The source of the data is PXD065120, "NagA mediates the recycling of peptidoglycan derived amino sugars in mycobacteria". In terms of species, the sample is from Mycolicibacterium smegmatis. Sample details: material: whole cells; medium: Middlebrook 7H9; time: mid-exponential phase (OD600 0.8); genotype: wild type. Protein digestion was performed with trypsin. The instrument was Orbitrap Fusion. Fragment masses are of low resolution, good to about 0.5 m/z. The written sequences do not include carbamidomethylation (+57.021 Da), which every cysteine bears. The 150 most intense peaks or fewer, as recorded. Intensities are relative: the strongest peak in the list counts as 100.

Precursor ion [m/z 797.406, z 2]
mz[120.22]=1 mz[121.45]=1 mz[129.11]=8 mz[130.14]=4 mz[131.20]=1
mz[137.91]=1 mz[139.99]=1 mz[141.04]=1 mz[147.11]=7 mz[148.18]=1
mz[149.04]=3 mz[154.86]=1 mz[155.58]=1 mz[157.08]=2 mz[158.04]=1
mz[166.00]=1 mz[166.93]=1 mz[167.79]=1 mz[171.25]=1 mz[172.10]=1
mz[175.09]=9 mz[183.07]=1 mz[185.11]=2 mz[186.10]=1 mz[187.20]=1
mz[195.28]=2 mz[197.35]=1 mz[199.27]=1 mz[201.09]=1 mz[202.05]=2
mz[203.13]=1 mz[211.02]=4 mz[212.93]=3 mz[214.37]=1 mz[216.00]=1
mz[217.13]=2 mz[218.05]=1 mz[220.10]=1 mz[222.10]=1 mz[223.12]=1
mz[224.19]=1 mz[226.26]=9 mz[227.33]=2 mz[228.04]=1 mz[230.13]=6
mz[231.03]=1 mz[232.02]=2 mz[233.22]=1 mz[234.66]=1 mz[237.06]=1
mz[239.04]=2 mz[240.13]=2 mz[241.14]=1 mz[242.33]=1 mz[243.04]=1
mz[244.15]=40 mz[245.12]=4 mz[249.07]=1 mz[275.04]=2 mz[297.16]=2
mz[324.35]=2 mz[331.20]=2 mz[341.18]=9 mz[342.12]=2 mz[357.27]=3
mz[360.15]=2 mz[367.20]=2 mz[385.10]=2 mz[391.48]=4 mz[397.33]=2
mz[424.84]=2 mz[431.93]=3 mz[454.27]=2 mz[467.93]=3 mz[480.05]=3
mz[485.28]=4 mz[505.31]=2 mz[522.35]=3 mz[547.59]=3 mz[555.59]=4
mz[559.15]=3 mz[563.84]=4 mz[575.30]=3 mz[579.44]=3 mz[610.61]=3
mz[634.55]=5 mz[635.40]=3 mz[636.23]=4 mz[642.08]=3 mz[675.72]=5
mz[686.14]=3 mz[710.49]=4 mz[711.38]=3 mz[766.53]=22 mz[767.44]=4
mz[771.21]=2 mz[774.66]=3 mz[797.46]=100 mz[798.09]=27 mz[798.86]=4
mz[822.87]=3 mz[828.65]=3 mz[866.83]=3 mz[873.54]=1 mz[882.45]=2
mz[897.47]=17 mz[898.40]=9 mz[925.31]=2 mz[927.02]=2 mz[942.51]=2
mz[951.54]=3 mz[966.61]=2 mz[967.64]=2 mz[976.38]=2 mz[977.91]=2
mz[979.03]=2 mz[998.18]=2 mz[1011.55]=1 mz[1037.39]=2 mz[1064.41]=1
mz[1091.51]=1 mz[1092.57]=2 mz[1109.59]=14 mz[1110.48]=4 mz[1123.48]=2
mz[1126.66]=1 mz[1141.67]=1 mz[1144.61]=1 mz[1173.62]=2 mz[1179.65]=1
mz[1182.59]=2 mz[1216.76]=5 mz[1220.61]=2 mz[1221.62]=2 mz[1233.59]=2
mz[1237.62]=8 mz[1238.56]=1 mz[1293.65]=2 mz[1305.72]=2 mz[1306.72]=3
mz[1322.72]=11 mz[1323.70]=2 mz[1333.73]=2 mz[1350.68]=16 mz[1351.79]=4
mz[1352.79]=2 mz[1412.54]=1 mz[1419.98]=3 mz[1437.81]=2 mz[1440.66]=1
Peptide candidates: {"RPGTPAADMPDQLPK": 0.99}
Modified residues: none; Calculated mass: 1592.7981 Da; Matched intensity: 34%; Backbone bonds with an ion: 8 of 14; Protein match: tRNA-2-methylthio-N(6)-dimethylallyladenosine synthase (miaB, A0QVX5); Protein positions: 364-378; Measured neutral mass: 1592.797 Da; Order not shown by the fragments: P2-T4, P5-D8, P10-D11
Identified fragments: 244.15 [y(2)] | 766.53 [b(8)] | 897.47 [b(9)] | 1350.68 [b(13)] | 1109.59 [b(11)] | 1322.72 [y(13)-H2O or a(13)] | 226.26 [a(2) or y(2)-H2O] | 898.40 [b(9) isotope] | 129.11 [a(1) or y(1)-H2O] | 1237.62 [b(12)] | 147.11 [y(1)] | 1351.79 [b(13) isotope] | 1110.48 [b(11) isotope] | 767.44 [b(8) isotope] | 710.49 [y(14)-H2O^2] | 485.28 [y(4)] | 357.27 [y(3)] | 1092.57 [b(11)-NH3] | 1333.73 [b(13)-NH3] | 1182.59 [y(11)] | 1220.61 [b(12)-NH3] | 1437.81 [y(14)] | 1091.51 [b(11)-H2O] | 1238.56 [b(12) isotope]